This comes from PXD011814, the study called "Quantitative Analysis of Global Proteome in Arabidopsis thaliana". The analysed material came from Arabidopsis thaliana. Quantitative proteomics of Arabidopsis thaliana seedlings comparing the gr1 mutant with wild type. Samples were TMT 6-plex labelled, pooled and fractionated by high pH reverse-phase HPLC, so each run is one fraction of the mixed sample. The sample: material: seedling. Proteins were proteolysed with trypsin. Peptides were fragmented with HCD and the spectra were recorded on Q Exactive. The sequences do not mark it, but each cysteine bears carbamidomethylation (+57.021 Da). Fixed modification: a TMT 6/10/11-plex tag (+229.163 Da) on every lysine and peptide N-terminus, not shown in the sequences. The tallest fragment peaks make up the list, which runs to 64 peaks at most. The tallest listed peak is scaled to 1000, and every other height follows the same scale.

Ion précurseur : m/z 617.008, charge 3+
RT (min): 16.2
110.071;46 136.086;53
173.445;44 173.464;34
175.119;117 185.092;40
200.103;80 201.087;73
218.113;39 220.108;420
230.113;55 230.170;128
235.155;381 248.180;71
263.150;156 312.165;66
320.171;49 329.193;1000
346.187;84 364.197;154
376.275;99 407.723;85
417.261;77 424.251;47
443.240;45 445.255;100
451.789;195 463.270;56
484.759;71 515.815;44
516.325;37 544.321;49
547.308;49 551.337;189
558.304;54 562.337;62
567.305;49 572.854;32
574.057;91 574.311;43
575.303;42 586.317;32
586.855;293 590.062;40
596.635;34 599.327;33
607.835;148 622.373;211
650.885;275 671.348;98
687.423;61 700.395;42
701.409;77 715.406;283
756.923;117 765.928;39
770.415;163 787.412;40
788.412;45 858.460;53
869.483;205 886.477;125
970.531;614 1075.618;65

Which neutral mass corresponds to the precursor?
Neutral mass = 3 × (m/z − 1.00728) = 1848.002 Da.

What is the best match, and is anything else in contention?
VKTN[Deamidated]GAAAAGETTQA, 95%

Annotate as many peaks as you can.
b8^2 586.855
b11^2 715.406
b10^2 650.885
b9^2 622.373
b4^2 451.789
b7^2 551.337
intact tag 230.170
b12-H2O^2 756.923
y2-H2O 200.103
y2-NH3 201.087
b6^2 515.815
y2 218.113
b12^2 765.928

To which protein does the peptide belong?
Iron-sulfur cluster assembly protein 1 (ISU1, O49627), residues 153 to 167 (not unique: other genes encoding it, 1).

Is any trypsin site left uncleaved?
Missed sites: 1, after K2.

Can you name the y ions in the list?
y2.